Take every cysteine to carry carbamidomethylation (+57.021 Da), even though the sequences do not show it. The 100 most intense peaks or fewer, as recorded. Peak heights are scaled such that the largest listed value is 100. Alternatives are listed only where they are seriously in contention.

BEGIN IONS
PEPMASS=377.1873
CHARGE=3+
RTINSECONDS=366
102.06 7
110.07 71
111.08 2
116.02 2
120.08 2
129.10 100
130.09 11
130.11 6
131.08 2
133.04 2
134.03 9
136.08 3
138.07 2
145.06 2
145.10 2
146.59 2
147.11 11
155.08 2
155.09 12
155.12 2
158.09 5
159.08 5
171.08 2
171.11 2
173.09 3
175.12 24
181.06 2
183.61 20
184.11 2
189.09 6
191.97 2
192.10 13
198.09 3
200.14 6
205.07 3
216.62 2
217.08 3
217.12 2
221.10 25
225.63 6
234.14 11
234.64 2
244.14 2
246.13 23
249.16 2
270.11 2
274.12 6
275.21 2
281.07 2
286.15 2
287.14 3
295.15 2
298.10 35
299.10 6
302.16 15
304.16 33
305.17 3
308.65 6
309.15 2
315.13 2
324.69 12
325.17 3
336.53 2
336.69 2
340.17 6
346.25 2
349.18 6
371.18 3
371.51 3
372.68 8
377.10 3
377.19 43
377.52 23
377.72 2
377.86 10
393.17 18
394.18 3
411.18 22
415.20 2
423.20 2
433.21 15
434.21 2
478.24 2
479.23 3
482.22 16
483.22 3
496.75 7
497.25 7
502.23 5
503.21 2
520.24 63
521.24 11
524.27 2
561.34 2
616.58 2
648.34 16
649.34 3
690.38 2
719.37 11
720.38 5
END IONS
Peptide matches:
1. HCIAKSQ[Deamidated]ER, probability 0.99
Modified residues: deamidation on Q7; Molecular formula: C45H76N16O16S; Error: +4.8 ppm; Share of listed intensity explained: 59%; Protein: Argininosuccinate synthase (ASS1, P00966); Organism: Homo sapiens; Observed mass: 1128.540 Da
Assignments: 102.06: Imm-E, 110.07: Imm-H, 111.08: Imm-H iso1, 133.04: Imm-C(cam), 158.09: y1-17, 175.12: y1, 189.09: internal SQ[Deamidated]-28, 200.14: internal AK, 217.08: internal SQ[Deamidated], 246.13: internal CI-28, 274.12: internal CI, 286.15: y2-18, 287.14: y2-17, 298.10: b2, 299.10: b2 iso1, 304.16: y2, 305.17: y2 iso1, 340.17: b6-18^2, 349.18: b6^2, 371.18: prec-18^3, 377.19: prec^3, 377.52: prec^3 iso1, 377.86: prec^3 iso2, 393.17: b3-18, 394.18: b3-18 iso1, 411.18: b3, 415.20: y3-18, 433.21: y3, 434.21: y3 iso1, 482.22: b4, 483.22: b4 iso1, 496.75: y8^2, 497.25: y8^2 iso1, 502.23: y4-18, 503.21: y4-17, 520.24: y4, 521.24: y4 iso1, 648.34: y5, 649.34: y5 iso1, 719.37: y6, 720.38: y6 iso1

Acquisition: The sample was taken from Homo sapiens. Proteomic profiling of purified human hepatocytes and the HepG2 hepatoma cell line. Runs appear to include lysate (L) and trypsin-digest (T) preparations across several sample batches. The sample: method: Q Exactive, LC-MS/MS. The proteins were cleaved with trypsin. Fragmentation = HCD.